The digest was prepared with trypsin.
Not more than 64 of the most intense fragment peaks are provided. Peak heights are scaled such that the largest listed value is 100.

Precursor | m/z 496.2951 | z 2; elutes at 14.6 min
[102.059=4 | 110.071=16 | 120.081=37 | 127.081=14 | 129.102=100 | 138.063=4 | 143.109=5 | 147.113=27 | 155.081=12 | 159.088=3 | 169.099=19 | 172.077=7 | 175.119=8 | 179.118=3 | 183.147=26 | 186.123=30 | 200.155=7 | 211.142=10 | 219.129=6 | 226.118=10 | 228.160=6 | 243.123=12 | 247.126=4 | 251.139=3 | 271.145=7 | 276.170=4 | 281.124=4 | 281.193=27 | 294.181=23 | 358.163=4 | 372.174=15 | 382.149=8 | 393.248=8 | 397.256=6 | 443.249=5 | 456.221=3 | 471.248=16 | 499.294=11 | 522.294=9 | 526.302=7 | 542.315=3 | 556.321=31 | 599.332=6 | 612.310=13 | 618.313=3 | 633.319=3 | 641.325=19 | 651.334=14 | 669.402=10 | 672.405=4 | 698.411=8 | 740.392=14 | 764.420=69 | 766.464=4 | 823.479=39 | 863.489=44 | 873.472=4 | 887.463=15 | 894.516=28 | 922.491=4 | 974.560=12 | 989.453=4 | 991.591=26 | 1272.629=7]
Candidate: KVLEEVFK
Confidence: 99%
Molecular formula: C47H78N10O13 | Calculated mass: 990.5750 Da | Intensity explained: 42% | Cleavages seen: 7 of 7 | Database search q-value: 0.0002 | Peptide ends: one end was not made by the enzyme
Marked peaks:
y1-18: 129.102
y6: 764.420
y7: 863.489
imm. F: 120.081
y1: 147.113
y2: 294.181
LEE internal: 372.174
y5: 651.334
b2-17: 211.142
y4: 522.294
b6: 698.411
y3: 393.248
b5: 599.332
y2-18: 276.170
EEV internal: 358.163
y5-18: 633.319